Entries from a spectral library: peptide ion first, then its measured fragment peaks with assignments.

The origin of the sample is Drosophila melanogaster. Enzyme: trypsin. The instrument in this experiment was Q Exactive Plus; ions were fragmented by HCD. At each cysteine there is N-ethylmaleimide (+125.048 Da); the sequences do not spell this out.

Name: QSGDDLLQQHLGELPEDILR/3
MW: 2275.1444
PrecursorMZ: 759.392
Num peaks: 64
175.119 14 y1
200.103 24
216.098 11 b2
243.134 17 internal EL
271.129 30
288.083 10 internal GDD
371.708 24 y6++
401.287 17 y3
434.225 24
461.777 12
468.136 20
485.164 15 b5-H2O
486.147 51 b5-NH3
500.258 15
516.315 10 y4
531.287 11
545.284 14
547.310 10
552.758 18 b10-H2O++
599.231 21 b6-NH3
609.301 13 b11-H2O++
622.321 19
639.668 10
646.358 20 y11++
661.353 27
702.330 15 b13-H2O++
742.409 83 y6
747.380 12
753.386 100 precursor-H2O+++
765.405 17 y13-H2O++
765.904 30 y13-NH3++
774.411 14 y13++
781.367 21
790.394 71
830.955 43 y14++
855.495 22 y7
887.497 25 y15++
889.464 74
894.455 11
910.476 12
922.552 11
945.009 14 y16++
958.997 40
967.443 12 b9-H2O
972.475 22
984.543 11 y8
990.490 37
1000.497 20
1002.514 43
1017.523 34
1031.035 29 y18++
1041.558 72 y9
1060.024 19
1071.546 25
1074.549 22 y19++
1088.559 41
1089.558 98
1154.643 30 y10
1188.629 36
1259.663 20
1291.699 17 y11
1297.629 12
1298.641 16
1404.641 10 b13-NH3
Confidence: 0.99